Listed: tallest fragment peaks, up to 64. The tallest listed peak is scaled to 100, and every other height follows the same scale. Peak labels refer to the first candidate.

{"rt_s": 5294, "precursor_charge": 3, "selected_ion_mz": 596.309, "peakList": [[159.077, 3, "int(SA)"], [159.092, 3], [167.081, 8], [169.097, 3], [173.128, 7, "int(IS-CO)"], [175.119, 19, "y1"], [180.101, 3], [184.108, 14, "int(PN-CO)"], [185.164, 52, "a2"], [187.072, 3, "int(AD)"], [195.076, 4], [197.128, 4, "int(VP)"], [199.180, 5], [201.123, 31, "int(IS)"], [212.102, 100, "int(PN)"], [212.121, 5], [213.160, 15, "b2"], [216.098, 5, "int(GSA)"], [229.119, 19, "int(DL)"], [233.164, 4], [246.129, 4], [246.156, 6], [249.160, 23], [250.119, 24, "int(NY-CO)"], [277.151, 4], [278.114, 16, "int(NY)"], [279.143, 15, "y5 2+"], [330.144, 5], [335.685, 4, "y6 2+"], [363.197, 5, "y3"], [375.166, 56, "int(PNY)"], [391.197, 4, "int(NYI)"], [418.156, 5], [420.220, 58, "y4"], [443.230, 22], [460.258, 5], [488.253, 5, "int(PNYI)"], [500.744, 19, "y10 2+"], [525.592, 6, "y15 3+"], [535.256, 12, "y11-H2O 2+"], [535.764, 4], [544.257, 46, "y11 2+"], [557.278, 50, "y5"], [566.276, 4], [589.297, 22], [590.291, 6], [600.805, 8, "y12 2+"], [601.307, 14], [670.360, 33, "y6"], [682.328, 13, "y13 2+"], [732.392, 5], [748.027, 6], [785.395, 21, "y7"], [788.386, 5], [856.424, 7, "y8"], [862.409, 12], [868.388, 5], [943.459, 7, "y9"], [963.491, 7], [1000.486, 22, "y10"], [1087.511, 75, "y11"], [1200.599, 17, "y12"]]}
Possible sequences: {"LVPNYISGSADLHGSTR": 0.99}
Modified residues: none
Monoisotopic mass: 1785.9010 Da
Cleavages seen: 13 of 16
Neutral mass: 1785.905 Da
Residues whose order the peaks leave open: L1-V2, P3-N4, S15-T16

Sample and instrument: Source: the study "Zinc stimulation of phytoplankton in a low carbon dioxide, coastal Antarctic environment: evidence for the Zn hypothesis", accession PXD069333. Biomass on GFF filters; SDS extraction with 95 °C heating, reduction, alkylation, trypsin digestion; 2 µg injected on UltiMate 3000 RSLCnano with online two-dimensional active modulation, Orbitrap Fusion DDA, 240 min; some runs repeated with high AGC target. Sample conditions: organism: marine phytoplankton community (marine metagenome); material: seawater particulate biomass on GFF filter; setting: coastal Antarctic surface ocean, shipboard incubation; treatment: unamended control. Enzyme: trypsin. Instrument = Orbitrap Fusion.